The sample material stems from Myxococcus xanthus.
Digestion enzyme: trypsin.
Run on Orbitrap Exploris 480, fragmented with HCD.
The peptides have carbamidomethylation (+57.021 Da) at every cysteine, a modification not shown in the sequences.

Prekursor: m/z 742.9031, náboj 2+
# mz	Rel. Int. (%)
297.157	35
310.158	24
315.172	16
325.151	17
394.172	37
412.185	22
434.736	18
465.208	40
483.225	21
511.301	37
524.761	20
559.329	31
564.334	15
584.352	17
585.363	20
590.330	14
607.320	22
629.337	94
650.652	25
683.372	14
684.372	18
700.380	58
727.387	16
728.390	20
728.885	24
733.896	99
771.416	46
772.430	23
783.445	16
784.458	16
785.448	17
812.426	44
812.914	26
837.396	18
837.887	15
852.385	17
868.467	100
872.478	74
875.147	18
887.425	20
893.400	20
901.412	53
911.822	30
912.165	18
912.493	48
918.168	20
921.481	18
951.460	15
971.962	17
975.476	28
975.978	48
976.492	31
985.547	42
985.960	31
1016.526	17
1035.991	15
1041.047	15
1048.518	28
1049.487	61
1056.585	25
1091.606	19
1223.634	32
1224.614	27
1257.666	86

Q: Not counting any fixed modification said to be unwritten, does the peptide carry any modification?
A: Nope.

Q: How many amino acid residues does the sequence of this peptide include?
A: Residue count: 15.

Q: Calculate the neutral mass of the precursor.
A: (m/z − 1.00728) × 2 = 1483.792 Da.

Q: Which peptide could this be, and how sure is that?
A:
1. QVGGSALTADIEVPK	very strong

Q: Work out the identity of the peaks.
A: 585.36 -> y5, 700.38 -> y6, 771.42 -> y7, 872.48 -> y8, 985.55 -> y9, 1056.59 -> y10, 1257.67 -> y13, 629.34 -> y13++, 683.37 -> y6-NH3, 325.15 -> b4-NH3, 412.19 -> b5-NH3, 483.23 -> b6-NH3, 1223.63 -> b13-H2O, 1224.61 -> b13-NH3, 733.90 -> precursor-H2O++

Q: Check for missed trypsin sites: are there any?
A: No site was missed.